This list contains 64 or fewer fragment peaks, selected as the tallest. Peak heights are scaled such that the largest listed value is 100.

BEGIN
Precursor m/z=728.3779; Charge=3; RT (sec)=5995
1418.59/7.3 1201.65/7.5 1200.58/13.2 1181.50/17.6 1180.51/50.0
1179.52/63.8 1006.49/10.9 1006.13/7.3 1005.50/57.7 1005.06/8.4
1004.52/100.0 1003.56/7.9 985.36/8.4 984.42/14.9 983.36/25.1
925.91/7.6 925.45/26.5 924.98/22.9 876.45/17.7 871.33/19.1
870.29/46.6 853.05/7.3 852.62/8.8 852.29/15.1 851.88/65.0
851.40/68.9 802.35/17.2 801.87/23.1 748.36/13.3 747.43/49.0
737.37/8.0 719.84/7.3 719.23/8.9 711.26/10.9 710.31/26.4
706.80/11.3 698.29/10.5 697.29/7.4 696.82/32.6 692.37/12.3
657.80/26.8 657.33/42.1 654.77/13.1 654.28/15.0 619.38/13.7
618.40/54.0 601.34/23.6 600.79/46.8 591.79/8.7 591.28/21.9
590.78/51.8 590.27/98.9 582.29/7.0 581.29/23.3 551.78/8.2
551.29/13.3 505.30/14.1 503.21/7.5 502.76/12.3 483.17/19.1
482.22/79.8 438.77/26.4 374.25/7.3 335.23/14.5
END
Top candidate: (+304.21)-TVIEQ(+0.98)QPVLC(+57.02)EVFC(+57.02)R 95%
Modified residues: a TMTpro tag on the N-terminus, deamidation on Q5, carbamidomethylation on C10 and carbamidomethylation on C14; Molecular formula: C89[13C]7H156N22[15N]2O29S2; Bond coverage: 13 of 14; Neutral mass: 2182.112 Da; Residues whose order the peaks leave open: T1-V2
Marked peaks:
ion	m/z
b6	1004.52
y9²⁺	590.27
y3	482.22
b12²⁺	851.40
y9	1179.52
b3	618.40
y9+i	1180.51
b4	747.43
b8²⁺	600.79
y6	870.29
b9²⁺	657.33
b13²⁺	925.45
y5	710.31
y7	983.36
y4	581.29
b11²⁺	801.87
y6+i	871.33
y3+i	483.17
b5	876.45
y10²⁺	654.28
y7+i	984.42
y2	335.23
b2	505.30
b3+i	619.38
b7²⁺	551.29
b4+i	748.36
b8	1200.58
b6²⁺	502.76
y5-H2O	692.37
y5+i	711.26
y11²⁺	719.23
b14²⁺	1005.06
b10²⁺	737.37
b8+i	1201.65
b4²⁺	374.25
y11-H2O	1418.59
y4+i	582.29

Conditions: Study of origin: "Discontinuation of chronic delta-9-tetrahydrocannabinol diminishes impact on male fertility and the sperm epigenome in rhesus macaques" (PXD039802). Sample origin: Macaca mulatta. Recorded for this sample: run type: fraction series; material: seminal fluid; mixed conditions: pre-THC, moderate THC, heavy THC and post-discontinuation samples plus pooled reference. The digesting enzyme was trypsin. Data acquired on Orbitrap Fusion. Fragment tolerance: 0.5 m/z.